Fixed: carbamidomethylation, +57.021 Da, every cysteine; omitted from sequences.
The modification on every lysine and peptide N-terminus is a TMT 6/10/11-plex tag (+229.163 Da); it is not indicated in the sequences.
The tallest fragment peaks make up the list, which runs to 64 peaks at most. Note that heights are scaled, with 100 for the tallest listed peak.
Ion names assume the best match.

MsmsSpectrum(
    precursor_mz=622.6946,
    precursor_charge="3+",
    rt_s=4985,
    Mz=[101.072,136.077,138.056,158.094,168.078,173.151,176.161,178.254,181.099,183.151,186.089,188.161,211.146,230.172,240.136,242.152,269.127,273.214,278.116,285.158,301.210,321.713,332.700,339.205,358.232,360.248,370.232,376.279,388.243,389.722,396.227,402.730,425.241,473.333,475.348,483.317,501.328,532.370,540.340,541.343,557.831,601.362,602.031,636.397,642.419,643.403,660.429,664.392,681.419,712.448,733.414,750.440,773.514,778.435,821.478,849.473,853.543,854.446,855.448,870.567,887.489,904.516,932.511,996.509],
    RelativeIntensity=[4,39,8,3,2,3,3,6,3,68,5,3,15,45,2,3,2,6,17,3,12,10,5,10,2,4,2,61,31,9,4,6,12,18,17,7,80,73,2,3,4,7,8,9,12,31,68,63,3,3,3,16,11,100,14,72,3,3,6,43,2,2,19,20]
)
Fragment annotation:
- 101.072: Q immonium
- 136.077: Y immonium
- 158.094: int(NA-CO)
- 183.151: int(PI-CO)
- 186.089: int(NA)
- 211.146: int(PI)
- 230.172: cleaved tag
- 242.152: int(IQ)
- 273.214: a1
- 278.116: int(YN)
- 285.158: int(QGV)
- 301.210: b1
- 339.205: int(PIQ)
- 360.248: a2
- 370.232: b2-H2O
- 376.279: y1
- 388.243: b2
- 396.227: int(PIQG)
- 473.333: a3
- 475.348: y2
- 483.317: b3-H2O
- 501.328: b3
- 532.370: y3
- 601.362: parent-CH4SO+++
- 636.397: a4
- 642.419: y4-H2O
- 643.403: y4-NH3
- 660.429: y4
- 664.392: b4
- 750.440: a5
- 773.514: y5
- 778.435: b5
- 821.478: a6
- 849.473: b6
- 853.543: y6-NH3
- 870.567: y6
- 932.511: b7-CH4SO
- 996.509: b7
Call: ASIYNAM(ox)PIQGVK - firm
Modifications: oxidation on M7; Calculated mass: 1865.0487 Da; Cleavages seen: 12 of 12; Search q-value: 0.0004; Source protein: Phosphoserine aminotransferase (serC, B8FWT2); Species: Desulfitobacterium hafniense; Stretches of unproven order: none

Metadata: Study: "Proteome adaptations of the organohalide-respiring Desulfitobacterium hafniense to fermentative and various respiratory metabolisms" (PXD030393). The origin of the sample is Desulfitobacterium hafniense DCB-2. Conditions of this sample: strain: DCB-2; material: cells; extract: OFF-Gel peptide fraction; fraction: 12. Protease used: trypsin. Spectra were recorded on Orbitrap Fusion Lumos using HCD fragmentation.